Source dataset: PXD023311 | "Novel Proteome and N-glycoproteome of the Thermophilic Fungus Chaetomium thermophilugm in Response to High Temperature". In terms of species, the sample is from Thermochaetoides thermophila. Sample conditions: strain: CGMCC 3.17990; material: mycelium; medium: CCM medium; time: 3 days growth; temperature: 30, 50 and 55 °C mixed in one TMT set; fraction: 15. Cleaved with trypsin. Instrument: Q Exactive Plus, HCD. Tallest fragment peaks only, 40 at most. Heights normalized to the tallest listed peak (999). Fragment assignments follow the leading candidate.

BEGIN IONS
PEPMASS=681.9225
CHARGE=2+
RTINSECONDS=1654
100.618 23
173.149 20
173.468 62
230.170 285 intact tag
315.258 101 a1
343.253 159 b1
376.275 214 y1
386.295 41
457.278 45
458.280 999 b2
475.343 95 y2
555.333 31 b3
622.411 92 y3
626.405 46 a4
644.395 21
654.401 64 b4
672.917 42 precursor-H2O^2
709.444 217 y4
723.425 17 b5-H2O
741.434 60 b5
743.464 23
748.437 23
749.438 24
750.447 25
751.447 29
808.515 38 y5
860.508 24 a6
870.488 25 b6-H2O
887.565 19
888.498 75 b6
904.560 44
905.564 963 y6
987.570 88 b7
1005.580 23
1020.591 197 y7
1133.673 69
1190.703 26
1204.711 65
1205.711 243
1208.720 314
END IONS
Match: [+229.1629]-LDPVSFVK[+229.1629] (confidence 99%)
Mods: a TMT 6/10/11-plex tag on the N-terminus and a TMT 6/10/11-plex tag on K8; Chemical formula: C59[13C]8H109N11[15N]2O16; Theoretical neutral mass: 1361.8324 Da; Explained intensity: 77%; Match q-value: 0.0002; Taxon: Chaetomium thermophilum; Precursor neutral mass: 1361.830 Da; Residues whose order the peaks leave open: none